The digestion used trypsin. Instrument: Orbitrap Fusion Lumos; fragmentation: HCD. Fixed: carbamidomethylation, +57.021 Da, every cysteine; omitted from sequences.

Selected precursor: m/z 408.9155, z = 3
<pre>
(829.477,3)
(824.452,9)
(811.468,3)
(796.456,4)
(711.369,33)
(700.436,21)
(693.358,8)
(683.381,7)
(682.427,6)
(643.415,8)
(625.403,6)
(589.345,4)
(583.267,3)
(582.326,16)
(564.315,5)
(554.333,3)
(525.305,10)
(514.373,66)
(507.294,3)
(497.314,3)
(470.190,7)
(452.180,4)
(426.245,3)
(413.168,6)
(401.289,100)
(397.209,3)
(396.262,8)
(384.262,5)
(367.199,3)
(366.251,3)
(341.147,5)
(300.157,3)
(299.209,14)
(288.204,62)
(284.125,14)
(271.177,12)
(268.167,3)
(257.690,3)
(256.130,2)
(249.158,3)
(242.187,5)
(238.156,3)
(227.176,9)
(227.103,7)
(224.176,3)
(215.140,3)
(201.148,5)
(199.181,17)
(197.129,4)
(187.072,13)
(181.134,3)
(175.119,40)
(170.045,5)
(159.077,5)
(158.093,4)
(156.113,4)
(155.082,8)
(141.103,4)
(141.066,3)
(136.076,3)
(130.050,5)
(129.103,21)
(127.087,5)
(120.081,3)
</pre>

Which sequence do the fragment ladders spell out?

The 3+ precursor at m/z 408.9155 corresponds to a neutral mass of 1223.725 Da.

From a start of water plus a proton (19.018), the y ions read from the C-terminal end:
y1 175.119: +156.101 = R
y2 288.204: +113.085 = L/I
y3 401.289: +113.085 = L/I
y4 514.373: +113.084 = L/I
y5 643.415: +129.042 = E
y6 700.436: +57.021 = G
y7 829.477: +129.041 = E
From the final y ion to the whole peptide (MH+): 395.25 = a stretch that the mass alone does not identify

b ions read from the N-terminal end; the starting point is a proton (1.007):
b2 242.187: +241.180 = a gap that fits K + L/I (order open)
b3 299.209: +57.022 = G
b4 396.262: +97.053 = P
b5 525.305: +129.043 = E
b6 582.326: +57.021 = G
b7 711.369: +129.043 = E
b8 824.452: +113.083 = L/I
Final b -> MH+ less water: 382.27 = a stretch that the mass alone does not identify

That gives <gap 241.180>GPEGELLLR; these steps do not settle the rest. I and L are not distinguished.

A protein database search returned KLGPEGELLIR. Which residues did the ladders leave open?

KL accounts for the 241.180 gap (calc. 241.179).
The peptide's calculated mass is 1223.724 Da.

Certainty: 99%
Explained peaks: int(GP-28) (127.087); b3-18^2 (141.103); int(GP) (155.082); y1-17 (158.093); int(EG-28) (159.077); y1 (175.119); int(EG) (187.072); int(LL-28) (199.181); y3^2 (201.148); b2-18 (224.176); int(PE) (227.103); int(LL) (227.176); b2 (242.187); y4^2 (257.690); int(LGP) (268.167); y2-17 (271.177); int(GPE) (284.125); y2 (288.204); b3 (299.209); int(GEL) (300.157); int(GPEG) (341.147); y3-17 (384.262); b4 (396.262); int(LGPE) (397.209); y3 (401.289); int(PEGE) (413.168); b5-18 (507.294); y4 (514.373); b5 (525.305); a6 (554.333); b6-18 (564.315); b6 (582.326); y5-18 (625.403); y5 (643.415); y6-18 (682.427); b7-18 (693.358); y6 (700.436); b7 (711.369); a8 (796.456); y7-18 (811.468); b8 (824.452); y7 (829.477)